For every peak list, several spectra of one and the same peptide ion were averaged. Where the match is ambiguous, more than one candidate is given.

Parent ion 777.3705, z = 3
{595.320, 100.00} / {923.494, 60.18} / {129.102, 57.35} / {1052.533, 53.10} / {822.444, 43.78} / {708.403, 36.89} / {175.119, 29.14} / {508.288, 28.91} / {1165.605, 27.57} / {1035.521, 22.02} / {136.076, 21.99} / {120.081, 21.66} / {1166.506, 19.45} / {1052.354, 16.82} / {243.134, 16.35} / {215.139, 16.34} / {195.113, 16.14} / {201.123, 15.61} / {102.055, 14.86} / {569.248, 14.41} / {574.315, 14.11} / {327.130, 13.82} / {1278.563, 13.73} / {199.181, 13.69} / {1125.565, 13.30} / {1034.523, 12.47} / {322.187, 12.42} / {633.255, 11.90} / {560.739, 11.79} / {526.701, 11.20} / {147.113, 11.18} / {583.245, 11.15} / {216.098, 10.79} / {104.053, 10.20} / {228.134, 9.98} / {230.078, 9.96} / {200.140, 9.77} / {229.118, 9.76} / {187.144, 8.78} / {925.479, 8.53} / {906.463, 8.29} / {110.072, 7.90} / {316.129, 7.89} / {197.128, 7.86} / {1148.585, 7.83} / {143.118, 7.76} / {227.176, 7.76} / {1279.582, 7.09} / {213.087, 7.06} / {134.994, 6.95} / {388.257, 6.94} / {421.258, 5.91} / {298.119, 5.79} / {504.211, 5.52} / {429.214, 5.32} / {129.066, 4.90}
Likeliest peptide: MKDEEW[Trp->Kynurenin]NDIIETNLSSVFR
Confidence: firm
Runners-up: -
PTMs: oxidation to kynurenine on W6; Molecular formula: C100H156N26O36S; Theoretical neutral mass: 2329.0896 Da; Explained intensity: 68%; Source protein: 3-oxoacyl-[acyl-carrier-protein] reductase FabG (fabG, P0AEK2); Location: 98-116
Ions assigned: {"102.055": "imm. E", "104.053": "imm. M", "120.081": "imm. F", "175.119": "y1", "199.181": "internal-II-28", "200.140": "internal-NL-28", "201.123": "internal-LS", "215.139": "internal-IE-28", "216.098": "internal-TN", "227.176": "internal-II", "228.134": "internal-NL", "229.118": "internal-DI", "230.078": "internal-ND", "243.134": "internal-IE", "322.187": "y2", "421.258": "y3", "504.211": "b4", "508.288": "y4", "526.701": "b8(2+)", "574.315": "y10-18(2+)", "583.245": "b9(2+)", "595.320": "y5", "633.255": "b5", "708.403": "y6", "822.444": "y7", "906.463": "y8-17", "923.494": "y8", "1034.523": "y9-18", "1035.521": "y9-17", "1052.533": "y9", "1148.585": "y10-17", "1278.563": "b10", "1279.582": "b10 iso1"}

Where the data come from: Source species: Escherichia coli. Fragmentation type: HCD.